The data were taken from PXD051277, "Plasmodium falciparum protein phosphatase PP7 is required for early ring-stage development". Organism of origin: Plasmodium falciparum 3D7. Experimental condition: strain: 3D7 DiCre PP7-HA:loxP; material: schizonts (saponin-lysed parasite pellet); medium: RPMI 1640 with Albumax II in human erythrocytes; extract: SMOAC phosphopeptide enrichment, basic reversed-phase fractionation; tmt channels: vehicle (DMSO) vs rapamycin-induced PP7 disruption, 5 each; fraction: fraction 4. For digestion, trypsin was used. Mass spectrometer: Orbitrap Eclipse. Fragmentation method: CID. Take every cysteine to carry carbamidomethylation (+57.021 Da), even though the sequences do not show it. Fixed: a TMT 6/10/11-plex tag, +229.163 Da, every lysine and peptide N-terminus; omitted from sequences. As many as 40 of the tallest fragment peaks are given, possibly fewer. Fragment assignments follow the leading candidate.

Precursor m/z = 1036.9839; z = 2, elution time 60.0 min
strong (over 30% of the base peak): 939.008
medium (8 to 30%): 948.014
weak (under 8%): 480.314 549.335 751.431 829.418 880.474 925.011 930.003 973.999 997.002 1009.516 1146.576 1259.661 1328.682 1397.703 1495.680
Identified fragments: 751.431 [y4], 880.474 [y5], 1009.516 [y6], 1146.576 [y7], 1259.661 [y8], 480.314 [b2], 1328.682 [y9-98], 1495.680 [y10-98], 549.335 [b3-98], 829.418 [b5-98]
Matches:
* HIS[Phospho]S[Phospho]IHEENNFK, 0.90
PTMs: phosphorylation on S3 and phosphorylation on S4
Molecular formula: C79[13C]8H137N21[15N]2O31P2
Calculated mass: 2071.9535 Da
Precursor error: -0.1 ppm
Protein: Coronin (PF3D7_1251200, Q8I4S2)
Residues: 568-579
Protein's organism: Plasmodium falciparum
Order taken from the database: H1-I2, N9-K12